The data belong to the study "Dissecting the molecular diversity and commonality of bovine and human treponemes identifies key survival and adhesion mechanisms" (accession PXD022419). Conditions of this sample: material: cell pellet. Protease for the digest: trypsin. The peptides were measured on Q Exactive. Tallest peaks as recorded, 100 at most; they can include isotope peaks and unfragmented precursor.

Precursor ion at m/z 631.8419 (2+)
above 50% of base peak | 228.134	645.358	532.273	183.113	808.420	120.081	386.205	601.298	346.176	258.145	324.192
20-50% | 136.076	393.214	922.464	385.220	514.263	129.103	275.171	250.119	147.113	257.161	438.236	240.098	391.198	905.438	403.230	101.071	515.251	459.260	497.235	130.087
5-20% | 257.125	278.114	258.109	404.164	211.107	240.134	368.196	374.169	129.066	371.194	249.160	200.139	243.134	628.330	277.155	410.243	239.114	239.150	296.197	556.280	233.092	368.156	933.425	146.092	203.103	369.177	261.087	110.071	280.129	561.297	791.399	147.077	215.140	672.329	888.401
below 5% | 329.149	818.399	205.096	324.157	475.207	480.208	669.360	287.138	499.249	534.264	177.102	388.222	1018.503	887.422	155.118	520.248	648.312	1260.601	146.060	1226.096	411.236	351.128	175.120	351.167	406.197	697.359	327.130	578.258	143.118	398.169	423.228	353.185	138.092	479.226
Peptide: QVLNYLEQQK, 99%
Formula: C56H91N15O18
Monoisotopic mass: 1261.6667 Da
Intensity explained: 69%
Bonds covered: 8 of 9
Measured neutral mass: 1261.669 Da
Residues the ladder does not order: Q1-V2
Peak assignments:
- 147.11: y1
- 275.17: y2
- 403.23: y3
- 532.27: y4
- 645.36: y5
- 808.42: y6
- 922.46: y7
- 228.13: b2
- 129.10: y1-H2O
- 130.09: y1-NH3
- 257.16: y2-H2O
- 258.15: y2-NH3
- 385.22: y3-H2O
- 386.21: y3-NH3
- 514.26: y4-H2O
- 515.25: y4-NH3
- 628.33: y5-NH3
- 791.40: y6-NH3
- 905.44: y7-NH3
- 211.11: b2-NH3
- 324.19: b3-NH3
- 438.24: b4-NH3
- 601.30: b5-NH3
- 101.07: a1
- 200.14: a2
- 215.14: internal LE-CO
- 240.10: internal EQ-H2O
- 243.13: internal LE
- 249.16: internal YL-CO
- 250.12: internal NY-CO
- 257.13: internal QQ
- 258.11: internal EQ
- 277.16: internal YL
- 278.11: internal NY
- 353.19: internal LEQ-H2O
- 371.19: internal LEQ
- 391.20: internal LNY
- 406.20: internal YLE
- 499.25: internal LEQQ
- 136.08: imm(Y)